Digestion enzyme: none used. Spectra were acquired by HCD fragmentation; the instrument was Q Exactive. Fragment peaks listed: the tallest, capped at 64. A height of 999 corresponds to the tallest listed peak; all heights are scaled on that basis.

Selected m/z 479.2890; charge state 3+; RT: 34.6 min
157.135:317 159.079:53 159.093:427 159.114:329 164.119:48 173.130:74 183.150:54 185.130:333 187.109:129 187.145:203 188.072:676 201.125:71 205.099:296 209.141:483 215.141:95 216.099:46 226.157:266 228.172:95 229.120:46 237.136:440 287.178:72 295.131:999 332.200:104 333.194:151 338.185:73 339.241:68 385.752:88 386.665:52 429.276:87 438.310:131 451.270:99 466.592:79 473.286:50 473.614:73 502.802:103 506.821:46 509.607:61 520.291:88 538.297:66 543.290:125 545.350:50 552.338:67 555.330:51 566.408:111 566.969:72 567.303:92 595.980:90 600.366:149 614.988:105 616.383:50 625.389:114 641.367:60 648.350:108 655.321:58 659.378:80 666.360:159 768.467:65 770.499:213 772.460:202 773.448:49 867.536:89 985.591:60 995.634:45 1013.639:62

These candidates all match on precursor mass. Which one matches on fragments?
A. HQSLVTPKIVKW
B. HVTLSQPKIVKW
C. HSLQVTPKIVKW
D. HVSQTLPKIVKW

HVTLSQPKIVKW, candidate B. In terms of matched b and y ions, the counts are 9 for A, 15 for B, 10 for C and 11 for D.

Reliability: 99%
Matched peaks:
159.093 → W immonium
205.099 → y1
209.141 → a2
237.136 → b2
333.194 → y2
338.185 → b3
339.241 → internal-PKI
385.752 → y6^2+
438.310 → internal-PKIV
451.270 → b4
473.286 → prec-18^3+
473.614 → prec-17^3+
502.802 → b9^2+
520.291 → b5-18
538.297 → b5
545.350 → y4
552.338 → b10^2+
566.408 → internal-PKIVK
600.366 → y10^2+
616.383 → b11^2+
648.350 → b6-18
666.360 → b6
770.499 → y6
985.591 → y8